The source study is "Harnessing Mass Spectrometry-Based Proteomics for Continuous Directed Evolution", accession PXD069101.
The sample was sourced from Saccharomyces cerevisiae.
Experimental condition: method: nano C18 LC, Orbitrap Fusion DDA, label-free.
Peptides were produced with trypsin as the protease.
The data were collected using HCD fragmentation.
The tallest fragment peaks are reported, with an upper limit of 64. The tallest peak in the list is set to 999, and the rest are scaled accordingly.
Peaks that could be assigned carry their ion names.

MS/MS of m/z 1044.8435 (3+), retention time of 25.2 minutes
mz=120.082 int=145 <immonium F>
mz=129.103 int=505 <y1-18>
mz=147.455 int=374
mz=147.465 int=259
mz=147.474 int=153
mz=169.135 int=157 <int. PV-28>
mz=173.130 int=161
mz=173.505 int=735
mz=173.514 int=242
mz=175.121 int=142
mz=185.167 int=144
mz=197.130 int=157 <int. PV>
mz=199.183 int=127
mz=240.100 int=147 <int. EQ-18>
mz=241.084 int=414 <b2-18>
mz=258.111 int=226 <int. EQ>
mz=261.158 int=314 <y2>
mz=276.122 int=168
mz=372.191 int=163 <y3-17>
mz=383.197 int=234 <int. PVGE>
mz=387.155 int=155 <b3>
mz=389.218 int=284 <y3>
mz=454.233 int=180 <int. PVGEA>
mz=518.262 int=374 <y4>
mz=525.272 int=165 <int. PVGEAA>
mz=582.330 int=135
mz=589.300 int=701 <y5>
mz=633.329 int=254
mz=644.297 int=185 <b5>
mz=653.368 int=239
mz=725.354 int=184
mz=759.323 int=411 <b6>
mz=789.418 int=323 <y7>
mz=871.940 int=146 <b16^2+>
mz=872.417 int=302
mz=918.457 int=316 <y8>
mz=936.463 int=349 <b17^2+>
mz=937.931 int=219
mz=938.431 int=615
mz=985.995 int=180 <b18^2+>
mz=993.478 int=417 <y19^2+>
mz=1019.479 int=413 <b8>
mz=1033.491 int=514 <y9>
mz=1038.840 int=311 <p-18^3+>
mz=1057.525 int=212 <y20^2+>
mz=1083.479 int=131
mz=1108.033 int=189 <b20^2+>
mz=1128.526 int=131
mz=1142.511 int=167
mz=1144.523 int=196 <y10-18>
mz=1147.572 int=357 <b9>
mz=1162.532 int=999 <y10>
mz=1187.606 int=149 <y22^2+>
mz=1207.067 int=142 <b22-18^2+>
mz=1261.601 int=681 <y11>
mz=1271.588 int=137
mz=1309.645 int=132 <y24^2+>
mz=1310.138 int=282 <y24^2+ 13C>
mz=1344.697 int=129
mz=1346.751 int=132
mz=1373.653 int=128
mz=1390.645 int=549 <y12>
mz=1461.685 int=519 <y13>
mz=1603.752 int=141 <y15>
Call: [Acetyl]-SEQKEDLFKPVGEAAAEVEDESIAEQNK (0.98)
Calculated monoisotopic mass: 3131.4782 Da | Precursor mass error: +9.7 ppm | Matched intensity: 70% | Bonds covered: 18 of 27 | From protein: Zinc finger chaperone ZPR1 (ZPR1, P53303) | Residues: 2-29 | Protein's organism: Saccharomyces cerevisiae | Neutral mass: 3131.509 Da